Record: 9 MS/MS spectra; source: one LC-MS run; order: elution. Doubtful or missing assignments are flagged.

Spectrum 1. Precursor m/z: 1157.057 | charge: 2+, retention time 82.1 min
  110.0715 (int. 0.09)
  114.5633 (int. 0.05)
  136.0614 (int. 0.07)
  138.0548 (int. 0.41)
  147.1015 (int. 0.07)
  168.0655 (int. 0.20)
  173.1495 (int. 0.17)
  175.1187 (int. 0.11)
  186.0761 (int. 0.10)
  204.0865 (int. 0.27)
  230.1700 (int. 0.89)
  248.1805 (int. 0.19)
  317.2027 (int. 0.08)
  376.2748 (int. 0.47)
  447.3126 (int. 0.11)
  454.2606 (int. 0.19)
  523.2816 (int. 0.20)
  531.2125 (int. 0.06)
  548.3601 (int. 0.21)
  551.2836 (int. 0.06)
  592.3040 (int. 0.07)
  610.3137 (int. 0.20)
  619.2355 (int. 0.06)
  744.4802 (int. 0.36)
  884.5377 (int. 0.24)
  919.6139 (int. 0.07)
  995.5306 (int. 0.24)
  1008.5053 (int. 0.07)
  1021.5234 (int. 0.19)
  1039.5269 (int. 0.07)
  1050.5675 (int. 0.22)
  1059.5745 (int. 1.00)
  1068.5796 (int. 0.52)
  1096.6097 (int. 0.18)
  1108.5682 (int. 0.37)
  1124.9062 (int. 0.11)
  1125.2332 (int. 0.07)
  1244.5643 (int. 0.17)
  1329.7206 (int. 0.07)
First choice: [TMT6plex]-SHSS[Phospho]PSLNPDAS[Phospho]PVTAK[TMT6plex]
Chance of being right: 0.50
Not ruled out: [TMT6plex]-SHS[Phospho]SPSLNPDAS[Phospho]PVTAK[TMT6plex] (confidence 0.35); [TMT6plex]-SHSSPS[Phospho]LNPDAS[Phospho]PVTAK[TMT6plex] (confidence 0.10)
The fragments leave the site open.
Fragment matches (first sequence):
ion	m/z
immonium H	110.0715
tag ion	230.1700
b1	317.2027
y1	376.2748
y2	447.3126
b2	454.2606
b3-H2O	523.2816
y3	548.3601
b4-H3PO4	610.3137
y5	744.4802
y7-H3PO4	884.5377
b8-H3PO4	1021.5234
y9-H3PO4	1096.6097

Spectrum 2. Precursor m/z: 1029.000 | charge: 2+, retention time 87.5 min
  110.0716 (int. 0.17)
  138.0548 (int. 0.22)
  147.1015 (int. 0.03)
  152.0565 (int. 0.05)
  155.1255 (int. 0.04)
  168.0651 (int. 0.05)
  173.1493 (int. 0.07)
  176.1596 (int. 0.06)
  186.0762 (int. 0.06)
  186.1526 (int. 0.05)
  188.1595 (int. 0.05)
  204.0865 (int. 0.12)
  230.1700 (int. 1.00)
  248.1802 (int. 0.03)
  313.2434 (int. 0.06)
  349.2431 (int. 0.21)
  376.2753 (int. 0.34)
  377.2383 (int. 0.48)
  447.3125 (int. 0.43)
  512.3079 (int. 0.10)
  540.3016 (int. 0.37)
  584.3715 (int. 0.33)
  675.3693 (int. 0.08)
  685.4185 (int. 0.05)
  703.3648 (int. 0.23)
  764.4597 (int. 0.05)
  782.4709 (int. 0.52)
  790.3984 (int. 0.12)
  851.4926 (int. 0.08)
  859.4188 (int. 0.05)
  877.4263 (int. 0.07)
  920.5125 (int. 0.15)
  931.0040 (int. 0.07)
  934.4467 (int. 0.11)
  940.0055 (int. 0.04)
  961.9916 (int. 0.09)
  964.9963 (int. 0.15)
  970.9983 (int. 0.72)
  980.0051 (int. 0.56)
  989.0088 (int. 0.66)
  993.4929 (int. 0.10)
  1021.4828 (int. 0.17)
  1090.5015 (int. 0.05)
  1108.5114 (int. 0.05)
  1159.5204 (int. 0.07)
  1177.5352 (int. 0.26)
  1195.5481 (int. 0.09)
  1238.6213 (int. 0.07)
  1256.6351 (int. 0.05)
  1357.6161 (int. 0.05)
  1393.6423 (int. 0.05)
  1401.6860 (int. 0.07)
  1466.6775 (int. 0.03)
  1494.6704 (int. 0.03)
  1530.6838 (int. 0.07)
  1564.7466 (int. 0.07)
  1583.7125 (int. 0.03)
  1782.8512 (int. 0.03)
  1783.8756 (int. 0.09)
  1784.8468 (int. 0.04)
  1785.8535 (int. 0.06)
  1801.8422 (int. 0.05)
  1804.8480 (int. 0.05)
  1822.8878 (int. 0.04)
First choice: [TMT6plex]-FYYSSGSSS[Phospho]PTHAK[TMT6plex]
Chance of being right: 0.99
Fragment matches:
ion	m/z
immonium H	110.0716
tag ion	230.1700
a1	349.2431
y1	376.2753
b1	377.2383
y2	447.3125
a2	512.3079
b2	540.3016
y3	584.3715
a3	675.3693
y4	685.4185
b3	703.3648
y5-H2O	764.4597
y5	782.4709
b4	790.3984
y6-H3PO4	851.4926
b5-H2O	859.4188
b5	877.4263
b6	934.4467
precursor-H3PO4++	980.0051
a7	993.4929
b7	1021.4828
b8-H2O	1090.5015
b8	1108.5114
b9-H3PO4	1177.5352
y11-H3PO4	1256.6351

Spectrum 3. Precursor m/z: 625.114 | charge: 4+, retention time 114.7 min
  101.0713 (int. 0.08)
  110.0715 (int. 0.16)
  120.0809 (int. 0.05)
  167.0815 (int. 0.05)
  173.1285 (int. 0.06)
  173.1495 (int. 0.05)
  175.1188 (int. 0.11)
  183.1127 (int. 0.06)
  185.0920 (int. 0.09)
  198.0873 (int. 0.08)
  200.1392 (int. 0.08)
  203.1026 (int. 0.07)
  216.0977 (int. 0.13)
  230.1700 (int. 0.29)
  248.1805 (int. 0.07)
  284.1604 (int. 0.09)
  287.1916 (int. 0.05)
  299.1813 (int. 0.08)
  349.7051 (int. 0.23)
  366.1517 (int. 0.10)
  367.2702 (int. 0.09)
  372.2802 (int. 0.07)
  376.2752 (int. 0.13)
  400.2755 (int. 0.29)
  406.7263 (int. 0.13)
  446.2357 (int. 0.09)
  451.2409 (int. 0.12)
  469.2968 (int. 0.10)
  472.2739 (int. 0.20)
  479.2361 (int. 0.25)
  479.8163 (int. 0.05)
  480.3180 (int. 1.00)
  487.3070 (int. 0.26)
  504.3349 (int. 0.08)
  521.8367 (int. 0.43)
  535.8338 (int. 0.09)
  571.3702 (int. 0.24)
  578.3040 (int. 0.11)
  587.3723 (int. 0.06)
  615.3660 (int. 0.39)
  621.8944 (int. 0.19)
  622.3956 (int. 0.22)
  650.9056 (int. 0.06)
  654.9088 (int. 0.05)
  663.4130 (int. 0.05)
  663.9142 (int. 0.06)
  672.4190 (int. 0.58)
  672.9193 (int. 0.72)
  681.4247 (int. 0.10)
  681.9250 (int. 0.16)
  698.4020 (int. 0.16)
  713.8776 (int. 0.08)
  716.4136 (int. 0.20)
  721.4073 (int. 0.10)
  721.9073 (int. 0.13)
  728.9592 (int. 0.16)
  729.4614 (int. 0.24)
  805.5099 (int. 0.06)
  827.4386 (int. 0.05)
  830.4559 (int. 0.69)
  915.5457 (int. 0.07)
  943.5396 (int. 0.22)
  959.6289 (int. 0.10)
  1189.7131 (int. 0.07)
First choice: [TMT6plex]-GISQTNLITTVT[Phospho]PEK[TMT6plex]K[TMT6plex]
Chance of being right: 0.99
Fragment matches:
ion	m/z
immonium Q	101.0713
internal-TT-H2O	185.0920
internal-SQ-H2O	198.0873
internal-TT	203.1026
internal-SQ	216.0977
tag ion	230.1700
b1	287.1916
y2++	367.2702
a2	372.2802
y1	376.2752
b2	400.2755
b3-H2O	469.2968
y4++	480.3180
b3	487.3070
y5-H3PO4++	521.8367
y6-H3PO4++	571.3702
a4	587.3723
b4	615.3660
y7-H3PO4++	621.8944
y7-H3PO4++ isotope	622.3956
y8-H3PO4++	672.4190
y8-H3PO4++ isotope	672.9193
b5-H2O	698.4020
b5	716.4136
y8++	721.4073
y8++ isotope	721.9073
y9-H3PO4++	728.9592
y9-H3PO4++ isotope	729.4614
b6	830.4559
a7	915.5457
b7	943.5396
y4	959.6289

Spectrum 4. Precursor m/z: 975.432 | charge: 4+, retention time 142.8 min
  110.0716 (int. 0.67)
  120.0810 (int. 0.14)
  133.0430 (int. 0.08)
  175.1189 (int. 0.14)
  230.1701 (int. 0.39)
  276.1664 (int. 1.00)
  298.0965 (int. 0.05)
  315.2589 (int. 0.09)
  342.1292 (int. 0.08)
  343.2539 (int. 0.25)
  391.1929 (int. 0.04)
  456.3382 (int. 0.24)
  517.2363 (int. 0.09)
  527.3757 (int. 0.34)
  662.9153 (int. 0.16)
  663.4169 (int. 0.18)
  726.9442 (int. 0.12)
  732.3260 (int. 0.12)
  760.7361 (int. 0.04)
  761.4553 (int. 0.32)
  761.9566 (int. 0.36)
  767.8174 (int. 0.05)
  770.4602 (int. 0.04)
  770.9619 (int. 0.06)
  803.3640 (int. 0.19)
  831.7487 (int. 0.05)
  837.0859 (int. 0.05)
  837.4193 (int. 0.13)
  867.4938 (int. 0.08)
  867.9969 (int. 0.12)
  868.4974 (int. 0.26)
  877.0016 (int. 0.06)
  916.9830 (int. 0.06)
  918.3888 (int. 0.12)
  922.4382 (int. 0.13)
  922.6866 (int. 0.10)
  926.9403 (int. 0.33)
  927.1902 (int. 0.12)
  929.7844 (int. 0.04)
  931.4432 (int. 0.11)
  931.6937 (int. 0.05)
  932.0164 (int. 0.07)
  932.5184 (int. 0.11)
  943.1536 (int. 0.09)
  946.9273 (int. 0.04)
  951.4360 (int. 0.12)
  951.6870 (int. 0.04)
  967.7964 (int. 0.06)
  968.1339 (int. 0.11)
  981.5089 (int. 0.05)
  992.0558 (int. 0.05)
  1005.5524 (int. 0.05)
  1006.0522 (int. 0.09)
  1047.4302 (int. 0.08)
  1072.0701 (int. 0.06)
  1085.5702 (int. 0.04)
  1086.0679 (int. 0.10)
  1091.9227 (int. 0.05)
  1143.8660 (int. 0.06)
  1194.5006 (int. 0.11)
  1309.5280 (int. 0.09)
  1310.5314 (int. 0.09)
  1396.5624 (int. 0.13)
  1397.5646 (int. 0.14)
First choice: [TMT6plex]-LLAPEDVK[TMT6plex]QS[Phospho]PDEFC[Carbamidomethyl]HSDFEDASQGS[Phospho]DTR
Chance of being right: 0.90
Not ruled out: [TMT6plex]-LLAPEDVK[TMT6plex]QS[Phospho]PDEFC[Carbamidomethyl]HSDFEDAS[Phospho]QGSDTR (confidence 0.10)
The fragments leave the site open.
Fragment matches (first sequence):
ion	m/z
immonium H	110.0716
immonium F	120.0810
immonium C(cam)	133.0430
y1	175.1189
tag ion	230.1701
y2	276.1664
internal-C[Carbamidomethyl]H	298.0965
a1	315.2589
internal-PED	342.1292
b1	343.2539
y3	391.1929
b2	456.3382
y5-H3PO4	517.2363
b3	527.3757
b8++	662.9153
b8++ isotope	663.4169
b9++	726.9442
y7-H3PO4	732.3260
b10-H3PO4++	761.4553
b10-H3PO4++ isotope	761.9566
y8-H3PO4	803.3640
b12-H3PO4++	867.4938
b12-H3PO4++ isotope	867.9969
b6	868.4974
y9-H3PO4	918.3888
b13-H3PO4++	932.0164
b13-H3PO4++ isotope	932.5184
b14-H3PO4++	1005.5524
b14-H3PO4++ isotope	1006.0522
y10-H3PO4	1047.4302
b15-H3PO4++	1085.5702
b15-H3PO4++ isotope	1086.0679
y11-H3PO4	1194.5006
y12-H3PO4	1309.5280
y12-H3PO4 isotope	1310.5314
y13-H3PO4	1396.5624
y13-H3PO4 isotope	1397.5646

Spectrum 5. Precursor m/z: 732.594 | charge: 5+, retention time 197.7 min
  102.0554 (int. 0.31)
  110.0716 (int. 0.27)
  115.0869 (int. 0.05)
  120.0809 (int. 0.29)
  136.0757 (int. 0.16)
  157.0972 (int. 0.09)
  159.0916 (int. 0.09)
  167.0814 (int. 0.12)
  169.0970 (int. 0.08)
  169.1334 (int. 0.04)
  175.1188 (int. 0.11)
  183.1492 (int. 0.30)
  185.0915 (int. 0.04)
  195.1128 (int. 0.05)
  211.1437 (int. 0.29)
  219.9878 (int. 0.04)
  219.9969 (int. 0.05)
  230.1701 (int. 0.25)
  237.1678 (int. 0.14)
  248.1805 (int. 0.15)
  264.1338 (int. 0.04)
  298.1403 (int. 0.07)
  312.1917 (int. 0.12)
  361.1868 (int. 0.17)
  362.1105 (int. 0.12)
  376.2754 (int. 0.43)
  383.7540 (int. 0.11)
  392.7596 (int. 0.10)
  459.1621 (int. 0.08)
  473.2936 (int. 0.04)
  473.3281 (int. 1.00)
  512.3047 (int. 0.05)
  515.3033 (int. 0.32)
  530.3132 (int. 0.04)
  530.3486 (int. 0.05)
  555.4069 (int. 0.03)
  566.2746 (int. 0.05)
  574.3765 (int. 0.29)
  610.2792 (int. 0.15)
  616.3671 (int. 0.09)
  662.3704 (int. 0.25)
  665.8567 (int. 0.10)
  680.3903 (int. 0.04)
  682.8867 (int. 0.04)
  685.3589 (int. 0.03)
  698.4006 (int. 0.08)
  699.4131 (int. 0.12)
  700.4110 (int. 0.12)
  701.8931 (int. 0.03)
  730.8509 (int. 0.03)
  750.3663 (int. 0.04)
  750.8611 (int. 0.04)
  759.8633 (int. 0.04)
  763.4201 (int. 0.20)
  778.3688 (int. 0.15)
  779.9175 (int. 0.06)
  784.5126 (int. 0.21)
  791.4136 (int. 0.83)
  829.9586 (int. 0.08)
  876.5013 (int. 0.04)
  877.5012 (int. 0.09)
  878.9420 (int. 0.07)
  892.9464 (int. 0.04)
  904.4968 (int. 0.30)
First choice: [TMT6plex]-GLDFEIPPPS[Phospho]PPLNLHELSGPAEGTPLTPK[TMT6plex]
Chance of being right: 0.45
Not ruled out: [TMT6plex]-GLDFEIPPPSPPLNLHELSGPAEGT[Phospho]PLTPK[TMT6plex] (confidence 0.30); [TMT6plex]-GLDFEIPPPSPPLNLHELS[Phospho]GPAEGTPLTPK[TMT6plex] (confidence 0.15)
The fragments leave the site open.
Fragment matches (first sequence):
ion	m/z
immonium E	102.0554
immonium H	110.0716
immonium F	120.0809
internal-PA	169.0970
internal-IP-CO	183.1492
internal-PP	195.1128
internal-IP	211.1437
tag ion	230.1701
y2++	237.1678
internal-PAE	298.1403
internal-TPL	312.1917
internal-PPS[Phospho]	362.1105
y1	376.2754
y5-H2O++	383.7540
y5++	392.7596
internal-PPPS[Phospho]	459.1621
y2	473.3281
b3	515.3033
y3	574.3765
b4	662.3704
a5	763.4201
y5	784.5126
b5	791.4136
a6	876.5013
b6	904.4968

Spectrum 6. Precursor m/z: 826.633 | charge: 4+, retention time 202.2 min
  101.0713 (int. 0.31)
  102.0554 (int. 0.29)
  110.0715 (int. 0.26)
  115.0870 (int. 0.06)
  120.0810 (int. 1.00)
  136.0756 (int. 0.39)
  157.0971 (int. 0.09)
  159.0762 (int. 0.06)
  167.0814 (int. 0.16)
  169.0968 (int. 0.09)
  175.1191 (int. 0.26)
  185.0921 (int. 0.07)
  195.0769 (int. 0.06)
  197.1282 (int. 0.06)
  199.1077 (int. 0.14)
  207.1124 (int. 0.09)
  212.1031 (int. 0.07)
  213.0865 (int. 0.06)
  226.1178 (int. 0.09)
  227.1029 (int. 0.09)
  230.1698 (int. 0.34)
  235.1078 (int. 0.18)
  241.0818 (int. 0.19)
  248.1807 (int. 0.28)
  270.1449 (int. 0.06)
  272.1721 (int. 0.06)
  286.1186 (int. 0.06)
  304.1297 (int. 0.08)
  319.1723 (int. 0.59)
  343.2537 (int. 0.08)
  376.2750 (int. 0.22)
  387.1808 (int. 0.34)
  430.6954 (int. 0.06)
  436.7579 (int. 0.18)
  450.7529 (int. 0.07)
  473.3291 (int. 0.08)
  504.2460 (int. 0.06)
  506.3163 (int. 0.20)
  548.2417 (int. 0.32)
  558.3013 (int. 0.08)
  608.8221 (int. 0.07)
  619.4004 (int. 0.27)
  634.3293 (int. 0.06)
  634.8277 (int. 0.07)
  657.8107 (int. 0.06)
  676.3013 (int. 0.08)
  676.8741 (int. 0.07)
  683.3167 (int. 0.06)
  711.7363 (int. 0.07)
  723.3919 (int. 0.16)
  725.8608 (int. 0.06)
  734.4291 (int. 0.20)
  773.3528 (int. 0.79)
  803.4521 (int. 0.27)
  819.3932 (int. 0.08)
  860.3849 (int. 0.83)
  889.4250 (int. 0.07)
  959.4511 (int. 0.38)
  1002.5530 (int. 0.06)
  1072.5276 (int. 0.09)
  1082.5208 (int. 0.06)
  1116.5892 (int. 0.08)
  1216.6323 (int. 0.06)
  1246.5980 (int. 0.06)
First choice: [TMT6plex]-IYIDS[Phospho]PTNTSIS[Phospho]AASFSSLVSPQGGDGSR
Chance of being right: 0.35
Not ruled out: [TMT6plex]-IYIDS[Phospho]PTNTSISAAS[Phospho]FSSLVSPQGGDGSR (confidence 0.30); [TMT6plex]-IYIDS[Phospho]PTNTS[Phospho]ISAASFSSLVSPQGGDGSR (confidence 0.30)
The fragments leave the site open.
Fragment matches (first sequence):
ion	m/z
immonium Q	101.0713
immonium F	120.0810
immonium Y	136.0756
internal-SP-CO	157.0971
internal-AS	159.0762
internal-SP-H2O	167.0814
y1	175.1191
internal-SP	185.0921
internal-PT	199.1077
internal-SF-CO	207.1124
internal-PQ	226.1178
tag ion	230.1698
internal-SF	235.1078
y3	319.1723
b1	343.2537
y8++	387.1808
y9++	430.6954
b2	506.3163
y6	548.2417
b3	619.4004
y7	676.3013
b4	734.4291
y8	773.3528
b5-H3PO4	803.4521
y9	860.3849
y10	959.4511
y11	1072.5276
b9-H3PO4	1216.6323
y13	1246.5980

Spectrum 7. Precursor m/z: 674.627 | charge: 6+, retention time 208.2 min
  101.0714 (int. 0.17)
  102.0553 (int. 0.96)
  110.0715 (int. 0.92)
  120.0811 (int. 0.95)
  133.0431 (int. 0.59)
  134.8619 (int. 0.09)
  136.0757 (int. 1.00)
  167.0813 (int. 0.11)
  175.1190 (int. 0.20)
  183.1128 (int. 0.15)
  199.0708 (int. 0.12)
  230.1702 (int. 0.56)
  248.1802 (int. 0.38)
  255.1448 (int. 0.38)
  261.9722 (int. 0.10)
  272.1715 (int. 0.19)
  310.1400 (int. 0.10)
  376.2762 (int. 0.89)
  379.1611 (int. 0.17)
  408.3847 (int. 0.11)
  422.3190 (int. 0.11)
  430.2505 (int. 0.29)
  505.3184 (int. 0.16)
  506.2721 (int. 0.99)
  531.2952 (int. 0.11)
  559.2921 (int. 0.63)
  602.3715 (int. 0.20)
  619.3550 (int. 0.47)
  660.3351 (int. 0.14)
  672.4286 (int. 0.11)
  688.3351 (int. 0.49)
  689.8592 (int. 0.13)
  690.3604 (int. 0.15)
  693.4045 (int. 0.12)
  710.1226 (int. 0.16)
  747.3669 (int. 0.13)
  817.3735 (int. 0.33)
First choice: [TMT6plex]-AEEEEC[Carbamidomethyl]ENDGVGGSLLC[Carbamidomethyl]SYGT[Phospho]PPDS[Phospho]PGNLLSFPR
Chance of being right: 0.45
Not ruled out: [TMT6plex]-AEEEEC[Carbamidomethyl]ENDGVGGSLLC[Carbamidomethyl]S[Phospho]YGTPPDS[Phospho]PGNLLSFPR (confidence 0.15); [TMT6plex]-AEEEEC[Carbamidomethyl]ENDGVGGS[Phospho]LLC[Carbamidomethyl]SYGTPPDS[Phospho]PGNLLSFPR (confidence 0.15); [TMT6plex]-AEEEEC[Carbamidomethyl]ENDGVGGSLLC[Carbamidomethyl]SY[Phospho]GTPPDS[Phospho]PGNLLSFPR (confidence 0.10)
The fragments leave the site open.
Fragment matches (first sequence):
ion	m/z
immonium E	102.0553
immonium F	120.0811
immonium C(cam)	133.0431
immonium Y	136.0757
y1	175.1190
tag ion	230.1702
y2-NH3	255.1448
y2	272.1715
internal-PPD	310.1400
b2	430.2505
y4	506.2721
a3	531.2952
b3	559.2921
y5	619.3550
a4	660.3351
b4	688.3351
y13-H3PO4++	689.8592
y13-H3PO4++ isotope	690.3604
b5	817.3735

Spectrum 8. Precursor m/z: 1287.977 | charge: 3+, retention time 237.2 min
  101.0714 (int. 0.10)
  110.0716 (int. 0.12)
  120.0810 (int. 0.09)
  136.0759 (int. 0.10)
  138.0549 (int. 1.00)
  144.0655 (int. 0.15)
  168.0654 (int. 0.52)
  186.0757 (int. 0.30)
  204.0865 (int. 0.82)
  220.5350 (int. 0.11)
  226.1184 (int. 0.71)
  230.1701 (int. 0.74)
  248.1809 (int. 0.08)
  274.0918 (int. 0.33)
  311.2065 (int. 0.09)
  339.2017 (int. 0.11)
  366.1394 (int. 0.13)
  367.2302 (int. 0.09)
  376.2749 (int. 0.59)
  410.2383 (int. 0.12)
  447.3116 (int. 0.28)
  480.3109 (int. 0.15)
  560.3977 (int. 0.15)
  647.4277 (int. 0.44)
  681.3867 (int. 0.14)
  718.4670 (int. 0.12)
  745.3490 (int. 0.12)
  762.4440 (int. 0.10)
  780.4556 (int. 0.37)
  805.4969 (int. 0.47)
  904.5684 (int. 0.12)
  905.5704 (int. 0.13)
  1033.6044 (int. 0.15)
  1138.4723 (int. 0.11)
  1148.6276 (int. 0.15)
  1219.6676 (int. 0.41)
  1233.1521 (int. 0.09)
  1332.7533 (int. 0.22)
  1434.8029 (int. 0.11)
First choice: [TMT6plex]-HLSNVSS[Phospho]TGS[Phospho]IDMVDSPQLATLADEVSASLAK[TMT6plex]
Chance of being right: 0.20
Not ruled out: [TMT6plex]-HLSNVS[Phospho]S[Phospho]TGSIDMVDSPQLATLADEVSASLAK[TMT6plex] (confidence 0.15); [TMT6plex]-HLSNVS[Phospho]STGS[Phospho]IDMVDSPQLATLADEVSASLAK[TMT6plex] (confidence 0.10); [TMT6plex]-HLSNVSS[Phospho]T[Phospho]GSIDMVDSPQLATLADEVSASLAK[TMT6plex] (confidence 0.10)
The fragments leave the site open.
Fragment matches (first sequence):
ion	m/z
immonium Q	101.0714
immonium H	110.0716
internal-PQ	226.1184
tag ion	230.1701
internal-PQL	339.2017
b1	367.2302
y1	376.2749
internal-PQLA	410.2383
y2	447.3116
b2	480.3109
y3	560.3977
y4	647.4277
b4	681.3867
y5	718.4670
b12-H3PO4++	745.3490
b5-H2O	762.4440
b5	780.4556
y6	805.4969
y7	904.5684
y7 isotope	905.5704
y8	1033.6044
y9	1148.6276
y10	1219.6676
y11	1332.7533

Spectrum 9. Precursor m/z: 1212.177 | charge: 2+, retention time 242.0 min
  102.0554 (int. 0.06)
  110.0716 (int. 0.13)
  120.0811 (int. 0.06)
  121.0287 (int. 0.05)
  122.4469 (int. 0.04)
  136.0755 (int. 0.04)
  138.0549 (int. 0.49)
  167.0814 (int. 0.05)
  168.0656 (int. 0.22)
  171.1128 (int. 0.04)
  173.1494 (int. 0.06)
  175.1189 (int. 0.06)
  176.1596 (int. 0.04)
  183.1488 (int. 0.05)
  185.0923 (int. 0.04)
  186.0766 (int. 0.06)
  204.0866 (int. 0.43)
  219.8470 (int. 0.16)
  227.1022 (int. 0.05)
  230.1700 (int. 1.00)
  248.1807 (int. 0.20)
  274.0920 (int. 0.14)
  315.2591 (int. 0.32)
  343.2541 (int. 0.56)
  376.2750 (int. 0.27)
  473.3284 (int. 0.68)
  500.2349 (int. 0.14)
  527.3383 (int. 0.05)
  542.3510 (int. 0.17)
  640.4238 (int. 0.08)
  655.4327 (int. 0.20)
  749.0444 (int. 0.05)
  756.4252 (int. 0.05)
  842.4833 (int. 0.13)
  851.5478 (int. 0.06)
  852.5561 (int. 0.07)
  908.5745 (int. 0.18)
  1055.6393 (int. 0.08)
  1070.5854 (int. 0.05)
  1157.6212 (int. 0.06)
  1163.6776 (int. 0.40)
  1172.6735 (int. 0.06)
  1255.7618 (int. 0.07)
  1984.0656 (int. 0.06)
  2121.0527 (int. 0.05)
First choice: [TMT6plex]-LPSISDLDSIFGPVLS[Phospho]PK[TMT6plex]
Chance of being right: 0.99
Fragment matches:
ion	m/z
immonium F	120.0811
internal-PS-H2O	167.0814
internal-PS	185.0923
tag ion	230.1700
a1	315.2591
b1	343.2541
y1	376.2750
y2	473.3284
internal-PSISD	500.2349
b3	527.3383
y3-H3PO4	542.3510
b4	640.4238
y4-H3PO4	655.4327
b6	842.4833
y6-H3PO4	851.5478
y7-H3PO4	908.5745
y8-H3PO4	1055.6393
b8	1070.5854
b9	1157.6212
y10-H3PO4	1255.7618

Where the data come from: The sample was prepared from Mus musculus. Phosphoproteomics of mouse models of neurodegeneration (CK-p25, 5XFAD, Tau P301S) in hippocampus and cortex, compared with wild-type or control mice. TMT-multiplexed peptides were enriched for phosphotyrosine, MAPK/CDK substrate motifs or global phosphopeptides. Recorded for this sample: method: TMT labelled, phosphopeptide enrichment, LC-MS/MS. The digestion used trypsin. Fragmentation was carried out by HCD.